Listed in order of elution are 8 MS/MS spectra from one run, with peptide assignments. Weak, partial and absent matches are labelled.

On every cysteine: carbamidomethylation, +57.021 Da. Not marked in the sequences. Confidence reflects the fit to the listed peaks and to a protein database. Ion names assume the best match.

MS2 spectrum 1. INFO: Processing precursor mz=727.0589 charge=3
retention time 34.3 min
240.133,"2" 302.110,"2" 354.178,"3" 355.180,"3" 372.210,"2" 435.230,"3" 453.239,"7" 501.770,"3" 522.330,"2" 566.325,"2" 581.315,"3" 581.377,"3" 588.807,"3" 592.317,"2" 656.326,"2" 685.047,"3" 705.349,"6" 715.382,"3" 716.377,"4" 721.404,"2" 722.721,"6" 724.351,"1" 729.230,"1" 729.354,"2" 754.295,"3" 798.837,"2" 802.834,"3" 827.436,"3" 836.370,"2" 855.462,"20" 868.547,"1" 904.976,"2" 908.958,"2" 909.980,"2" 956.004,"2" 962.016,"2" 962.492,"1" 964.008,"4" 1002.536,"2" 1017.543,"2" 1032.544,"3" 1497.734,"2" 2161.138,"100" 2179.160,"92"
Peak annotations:
y(8)	1002.536
y(8)²⁺	501.770
y(11)²⁺ +GHD	656.326
y(13) +VS	1497.734
y(15)²⁺ +IV	855.462
y(16)²⁺ +V	904.976
y(17)²⁺ +N	962.016
y(18)-NH3²⁺	1017.543
b(2)-NH3	240.133
b(3)-NH3	354.178
b(4)-NH3	453.239
b(5)-NH3	566.325
precursor	2179.160
Best candidate: QKNVIVVSGHDHNLQYISK (confidence 90%)
Modified residues: none; Intensity explained: 44%; Backbone bonds with an ion: 6 of 18; Neutral mass: 2178.155 Da

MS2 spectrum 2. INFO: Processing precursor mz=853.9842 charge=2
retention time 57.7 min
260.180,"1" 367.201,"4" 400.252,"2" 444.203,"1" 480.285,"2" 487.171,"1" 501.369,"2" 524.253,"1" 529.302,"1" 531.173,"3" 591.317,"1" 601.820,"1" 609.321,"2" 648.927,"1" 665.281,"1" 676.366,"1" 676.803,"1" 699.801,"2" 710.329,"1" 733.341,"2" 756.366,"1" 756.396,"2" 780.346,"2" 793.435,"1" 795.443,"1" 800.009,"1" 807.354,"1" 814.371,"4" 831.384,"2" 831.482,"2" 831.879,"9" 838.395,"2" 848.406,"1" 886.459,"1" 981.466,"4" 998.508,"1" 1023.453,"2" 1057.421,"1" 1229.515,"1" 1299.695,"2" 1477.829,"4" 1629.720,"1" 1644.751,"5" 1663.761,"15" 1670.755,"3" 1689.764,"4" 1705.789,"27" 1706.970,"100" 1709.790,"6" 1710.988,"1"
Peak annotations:
y(4)	501.369
y(7) +QSD	831.482
y(13)	1477.829
b(4)	400.252
b(5) +E	529.302
b(6) +F	676.366
precursor	1706.970
Best candidate: TKGLEFSLQSDIIKK (confidence 90%)
Modified residues: none; Intensity explained: 47%; Backbone bonds with an ion: 6 of 14; Neutral mass: 1705.954 Da

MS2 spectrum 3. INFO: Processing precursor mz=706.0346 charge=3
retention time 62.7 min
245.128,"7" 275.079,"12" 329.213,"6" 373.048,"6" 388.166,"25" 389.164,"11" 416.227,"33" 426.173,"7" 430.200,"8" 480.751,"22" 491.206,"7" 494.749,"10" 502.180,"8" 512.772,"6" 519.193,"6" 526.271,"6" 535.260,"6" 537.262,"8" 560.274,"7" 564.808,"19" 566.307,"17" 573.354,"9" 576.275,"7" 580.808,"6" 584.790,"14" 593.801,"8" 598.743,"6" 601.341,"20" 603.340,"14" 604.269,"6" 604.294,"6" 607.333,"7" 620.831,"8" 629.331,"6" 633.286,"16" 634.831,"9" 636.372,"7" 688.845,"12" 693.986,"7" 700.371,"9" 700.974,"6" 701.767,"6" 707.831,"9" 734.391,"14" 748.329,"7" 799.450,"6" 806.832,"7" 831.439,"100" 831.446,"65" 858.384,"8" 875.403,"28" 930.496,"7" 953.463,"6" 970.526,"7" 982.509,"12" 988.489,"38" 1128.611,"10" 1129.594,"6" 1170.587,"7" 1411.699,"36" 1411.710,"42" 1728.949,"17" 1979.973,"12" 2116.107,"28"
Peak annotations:
y(5)	603.340
y(6) +M	734.391
y(7) +P	831.439
y(7)²⁺	416.227
y(8) +V	930.496
y(10) +PT	1128.611
y(10)²⁺	564.808
y(14)²⁺	799.450
y(15) +M	1728.949
b(2) +CN	275.079
b(3) +L	388.166
b(7)	875.403
b(8) +I	988.489
b(8)²⁺	494.749
b(10)²⁺ +PT	593.801
b(4)-NH3	502.180
b(7)-NH3	858.384
b(10)-H2O²⁺	584.790
b(11)-NH3²⁺	634.831
precursor-NH3³⁺	700.371
precursor	2116.107
PTVPM internal	526.271
Best candidate: CNLMLDKIPTVPMAQEKK (confidence 99%)
Modified residues: only the fixed ones; Intensity explained: 47%; Backbone bonds with an ion: 9 of 17; Neutral mass: 2115.082 Da

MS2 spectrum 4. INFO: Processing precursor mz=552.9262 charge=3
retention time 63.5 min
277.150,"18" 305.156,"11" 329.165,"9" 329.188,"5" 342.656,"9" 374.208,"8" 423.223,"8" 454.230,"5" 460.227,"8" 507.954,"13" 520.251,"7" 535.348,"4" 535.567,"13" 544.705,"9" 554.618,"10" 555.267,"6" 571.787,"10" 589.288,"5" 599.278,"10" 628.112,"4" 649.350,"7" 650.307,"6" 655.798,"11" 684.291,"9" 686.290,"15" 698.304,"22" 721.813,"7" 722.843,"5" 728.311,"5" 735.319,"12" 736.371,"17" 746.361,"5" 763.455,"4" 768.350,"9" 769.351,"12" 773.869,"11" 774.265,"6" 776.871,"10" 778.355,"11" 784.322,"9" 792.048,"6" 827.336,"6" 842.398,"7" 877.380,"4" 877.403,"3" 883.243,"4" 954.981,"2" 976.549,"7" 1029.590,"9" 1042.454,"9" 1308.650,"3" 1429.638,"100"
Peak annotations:
y(5)	684.291
y(5)²⁺	342.656
y(9)²⁺	599.278
y(11) +TM	1429.638
b(3) +NLT	329.188
b(4) +M	460.227
y(10)-H2O²⁺	655.798
b(7)-H2O	842.398
Best candidate: NLTMREDLMCFAR (confidence 85%)
Modified residues: only the fixed ones; Intensity explained: 31%; Backbone bonds with an ion: 4 of 12; Neutral mass: 1655.757 Da

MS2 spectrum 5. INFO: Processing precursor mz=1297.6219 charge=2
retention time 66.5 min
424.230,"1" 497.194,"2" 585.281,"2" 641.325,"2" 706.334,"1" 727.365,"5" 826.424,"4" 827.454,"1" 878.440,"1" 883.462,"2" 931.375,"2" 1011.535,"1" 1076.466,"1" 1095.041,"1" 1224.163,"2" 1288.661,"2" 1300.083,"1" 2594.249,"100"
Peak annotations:
b(7)	727.365
b(8) +V	826.424
b(9) +G	883.462
precursor	2594.249
Best candidate: LQEADAVVGPFYQNNAESTANSLR (confidence 60%)
Neutral mass: 2593.229 Da

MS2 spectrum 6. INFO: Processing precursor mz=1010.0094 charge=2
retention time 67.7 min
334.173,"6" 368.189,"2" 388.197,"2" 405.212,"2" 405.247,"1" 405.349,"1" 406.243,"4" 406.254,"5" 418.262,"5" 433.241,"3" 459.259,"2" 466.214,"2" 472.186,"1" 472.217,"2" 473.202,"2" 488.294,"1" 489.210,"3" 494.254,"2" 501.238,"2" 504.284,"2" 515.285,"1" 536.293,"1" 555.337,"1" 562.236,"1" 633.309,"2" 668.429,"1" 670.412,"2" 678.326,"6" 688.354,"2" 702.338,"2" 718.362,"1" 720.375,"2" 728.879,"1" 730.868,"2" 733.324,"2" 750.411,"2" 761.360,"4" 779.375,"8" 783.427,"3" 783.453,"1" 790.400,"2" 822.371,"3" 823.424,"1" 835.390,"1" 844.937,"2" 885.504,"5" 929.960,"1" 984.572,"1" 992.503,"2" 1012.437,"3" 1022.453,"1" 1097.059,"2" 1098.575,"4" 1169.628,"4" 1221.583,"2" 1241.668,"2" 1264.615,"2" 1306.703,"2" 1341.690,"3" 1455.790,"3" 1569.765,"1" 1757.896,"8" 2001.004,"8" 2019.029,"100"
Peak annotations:
y(4)	418.262
y(7) +DLH	783.427
y(10) +DVT	1098.575
y(11) +A	1169.628
y(13) +TA	1341.690
b(3) +VYA	334.173
b(4) +V	433.241
b(6) +MN	678.326
b(7) +T	779.375
y(15)-NH3	1569.765
b(7)-H2O	761.360
a(4)	405.247
Best candidate: VYAVMNTAADVTDLHLASK (confidence 90%)
Modified residues: none; Intensity explained: 18%; Backbone bonds with an ion: 8 of 18; Neutral mass: 2018.004 Da

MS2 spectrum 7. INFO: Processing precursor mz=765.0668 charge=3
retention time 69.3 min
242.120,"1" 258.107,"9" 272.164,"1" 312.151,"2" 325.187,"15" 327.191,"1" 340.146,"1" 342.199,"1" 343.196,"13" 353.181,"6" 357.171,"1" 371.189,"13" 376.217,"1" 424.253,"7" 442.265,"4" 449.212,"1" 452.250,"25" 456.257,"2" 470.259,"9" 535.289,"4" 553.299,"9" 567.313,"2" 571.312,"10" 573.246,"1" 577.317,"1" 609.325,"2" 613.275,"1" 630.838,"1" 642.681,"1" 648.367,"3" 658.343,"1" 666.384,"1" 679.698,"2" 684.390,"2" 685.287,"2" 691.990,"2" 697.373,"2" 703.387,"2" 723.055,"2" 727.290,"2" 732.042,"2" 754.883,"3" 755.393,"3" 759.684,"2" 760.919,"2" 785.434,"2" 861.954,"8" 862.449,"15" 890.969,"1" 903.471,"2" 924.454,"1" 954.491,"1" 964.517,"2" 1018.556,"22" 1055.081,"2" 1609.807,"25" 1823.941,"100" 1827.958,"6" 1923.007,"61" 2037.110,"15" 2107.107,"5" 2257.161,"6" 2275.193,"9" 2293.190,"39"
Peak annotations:
y(4)	376.217
y(12)²⁺	697.373
y(13)²⁺ +D	754.883
y(14) +T	1609.807
y(15)²⁺ +I	861.954
y(16) +T	1823.941
y(17) +V	1923.007
y(18)²⁺ +I	1018.556
y(19) +A	2107.107
b(3) +EGA	258.107
b(4) +I	371.189
b(5) +V	470.259
b(6) +T	571.312
b(7) +I	684.390
b(8) +T	785.434
y(16)-H2O²⁺	903.471
b(4)-H2O	353.181
b(5)-H2O	452.250
b(6)-H2O	553.299
b(7)-H2O	666.384
a(4)	343.196
a(5)	442.265
precursor	2293.190
y(15)²⁺+i	862.449
Best candidate: EGAIVTITDINEEKLYQAASK (confidence 90%)
Modified residues: none; Intensity explained: 77%; Backbone bonds with an ion: 9 of 20; Neutral mass: 2292.179 Da

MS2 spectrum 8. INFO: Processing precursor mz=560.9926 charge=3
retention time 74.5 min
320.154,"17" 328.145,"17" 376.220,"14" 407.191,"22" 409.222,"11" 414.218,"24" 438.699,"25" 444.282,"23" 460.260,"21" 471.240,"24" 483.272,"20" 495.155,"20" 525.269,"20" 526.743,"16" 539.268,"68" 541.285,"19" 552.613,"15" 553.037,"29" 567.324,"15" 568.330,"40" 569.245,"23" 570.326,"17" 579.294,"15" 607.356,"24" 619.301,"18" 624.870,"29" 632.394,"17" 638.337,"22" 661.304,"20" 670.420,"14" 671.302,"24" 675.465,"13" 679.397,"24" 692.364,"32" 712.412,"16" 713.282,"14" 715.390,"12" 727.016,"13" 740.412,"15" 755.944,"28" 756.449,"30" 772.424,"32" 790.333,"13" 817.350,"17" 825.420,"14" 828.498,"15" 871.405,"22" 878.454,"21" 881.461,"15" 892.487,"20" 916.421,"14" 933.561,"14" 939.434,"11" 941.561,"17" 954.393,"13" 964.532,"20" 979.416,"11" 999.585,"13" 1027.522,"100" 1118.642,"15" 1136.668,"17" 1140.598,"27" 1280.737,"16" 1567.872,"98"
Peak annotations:
y(8)	828.498
y(9) +L	941.561
y(11)²⁺ +HG	568.330
y(12)²⁺ +L	624.870
y(14)²⁺ +VY	755.944
y(15) +G	1567.872
b(7)	740.412
b(11)	1140.598
y(11)-NH3	1118.642
a(7)	712.412
y(14)²⁺+i	756.449
Best candidate: LGVYLHGLTADLALPK (confidence 90%)
Modified residues: none; Intensity explained: 23%; Backbone bonds with an ion: 7 of 15; Neutral mass: 1679.956 Da

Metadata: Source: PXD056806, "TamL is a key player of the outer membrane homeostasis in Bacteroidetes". Taxon: Flavobacterium johnsoniae. Sample details: medium: CYE medium. The protease here was trypsin. The mass spectrometer was timsTOF Pro.